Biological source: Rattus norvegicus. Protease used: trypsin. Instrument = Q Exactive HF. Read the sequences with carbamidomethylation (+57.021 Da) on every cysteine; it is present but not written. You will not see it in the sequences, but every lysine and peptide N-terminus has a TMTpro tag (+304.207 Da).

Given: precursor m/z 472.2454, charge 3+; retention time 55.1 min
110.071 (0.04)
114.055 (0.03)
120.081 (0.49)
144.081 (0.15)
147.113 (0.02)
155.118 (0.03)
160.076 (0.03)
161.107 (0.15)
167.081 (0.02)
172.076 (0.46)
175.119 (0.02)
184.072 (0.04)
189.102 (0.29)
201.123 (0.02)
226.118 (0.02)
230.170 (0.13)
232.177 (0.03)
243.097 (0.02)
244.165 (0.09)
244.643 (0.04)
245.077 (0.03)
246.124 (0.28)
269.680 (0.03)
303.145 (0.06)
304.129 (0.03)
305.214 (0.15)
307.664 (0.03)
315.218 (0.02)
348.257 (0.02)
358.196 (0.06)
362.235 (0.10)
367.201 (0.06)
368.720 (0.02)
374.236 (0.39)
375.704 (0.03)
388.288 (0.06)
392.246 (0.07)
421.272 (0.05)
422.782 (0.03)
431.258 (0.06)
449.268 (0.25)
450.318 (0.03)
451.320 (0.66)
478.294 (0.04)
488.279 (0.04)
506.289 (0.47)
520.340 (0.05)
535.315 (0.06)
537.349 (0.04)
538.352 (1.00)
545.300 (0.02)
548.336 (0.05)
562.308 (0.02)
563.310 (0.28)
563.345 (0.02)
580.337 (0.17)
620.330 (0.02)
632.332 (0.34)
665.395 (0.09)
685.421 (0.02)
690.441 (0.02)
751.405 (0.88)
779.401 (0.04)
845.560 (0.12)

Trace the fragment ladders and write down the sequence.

The precursor has m/z 472.2454 and charge 3+, which gives a neutral mass of 1413.714 Da.

We read the y series from the C-terminus, starting from water plus a proton (19.018):
y1 451.320: +432.302 = K(+304.21)
y2 538.352: +87.032 = S
y3 685.421: +147.069 = F
Last y ion to whole peptide (MH+): 729.30 = an unassigned stretch

b-ion series, N-terminus onward, starting at 1.007 (a proton):
b1 362.235: +361.228 = G with the terminal +304.21
b2 449.268: +87.033 = S
b3 506.289: +57.021 = G
b4 563.310: +57.021 = G

Across the two ladders, b 563.310 to the complement of y 685.421: 167.00 = S(+79.97)

The match is the peptide GSGGS[Phospho]FSK. Its calculated mass is 1413.715 Da.

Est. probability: 0.99
Assigned peaks:
mz,ion
120.081,imm. F
269.680,y2++
305.214,tag ion
362.235,b1
421.272,a2
431.258,b2-H2O
449.268,b2
451.320,y1
478.294,a3
488.279,b3-H2O
506.289,b3
520.340,y2-H2O
535.315,a4
538.352,y2
545.300,b4-H2O
563.310,b4
632.332,b5-H3PO4
685.421,y3
779.401,b6-H3PO4